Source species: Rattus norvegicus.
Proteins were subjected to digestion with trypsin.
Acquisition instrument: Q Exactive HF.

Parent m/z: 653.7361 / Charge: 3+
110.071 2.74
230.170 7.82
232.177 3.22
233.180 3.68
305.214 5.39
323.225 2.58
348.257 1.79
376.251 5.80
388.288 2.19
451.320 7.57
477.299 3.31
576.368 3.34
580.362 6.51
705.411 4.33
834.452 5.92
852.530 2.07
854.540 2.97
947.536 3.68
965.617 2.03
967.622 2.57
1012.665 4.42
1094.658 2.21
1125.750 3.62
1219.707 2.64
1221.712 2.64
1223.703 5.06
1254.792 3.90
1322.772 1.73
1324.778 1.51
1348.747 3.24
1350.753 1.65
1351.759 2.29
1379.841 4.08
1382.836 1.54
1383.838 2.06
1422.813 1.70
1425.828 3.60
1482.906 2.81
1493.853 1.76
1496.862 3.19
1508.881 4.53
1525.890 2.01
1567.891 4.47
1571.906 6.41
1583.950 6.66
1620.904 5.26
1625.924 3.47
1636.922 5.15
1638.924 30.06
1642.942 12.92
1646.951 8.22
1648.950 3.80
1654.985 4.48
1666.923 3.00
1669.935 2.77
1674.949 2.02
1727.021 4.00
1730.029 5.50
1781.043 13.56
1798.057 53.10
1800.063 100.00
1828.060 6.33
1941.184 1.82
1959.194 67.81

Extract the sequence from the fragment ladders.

The precursor appears at m/z 653.7361 with charge 3+; its neutral mass is 1958.186 Da.

From a start of water plus a proton (19.018), the y ions read from the C-terminal end:
y1 451.320: +432.302 = K(+304.21)
y2 580.362: +129.042 = E
y3 1012.665: +432.303 = K(+304.21)
y4 1125.750: +113.085 = L/I
y5 1254.792: +129.042 = E
y6 1383.838: +129.046 = E
y7 1482.906: +99.068 = V
y8 1583.950: +101.044 = T
Gap between the last y ion and the whole peptide (MH+): 375.24 = A with the terminal +304.21

b ions: N-terminus first, starting mass one proton (1.007):
b1 376.251: +375.244 = A with the terminal +304.21
b2 477.299: +101.048 = T
b3 576.368: +99.069 = V
b4 705.411: +129.043 = E
b5 834.452: +129.041 = E
b6 947.536: +113.084 = L/I
b7 1379.841: +432.305 = K(+304.21)
b8 1508.881: +129.040 = E
Remaining mass between the last b ion and MH+ - H2O: 432.30 = K(+304.21)

Sequence matched: (tmtpro)-ATVEELK(tmtpro)EK(tmtpro) (theoretical mass 1958.187 Da). These steps cannot tell L from I.

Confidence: secure
Ion assignments: p (1959.194), y_1 (451.320), y_8 (1583.950), y_2 (580.362), b_5 (834.452), b_1 (376.251), intact tag (305.214), b_8 (1508.881), y_3 (1012.665), b_4 (705.411), b_7 (1379.841), y_5 (1254.792), b_6 (947.536), y_4 (1125.750), b_3 (576.368), b_2 (477.299), y_7 (1482.906), y_6 (1383.838), a_1 (348.257)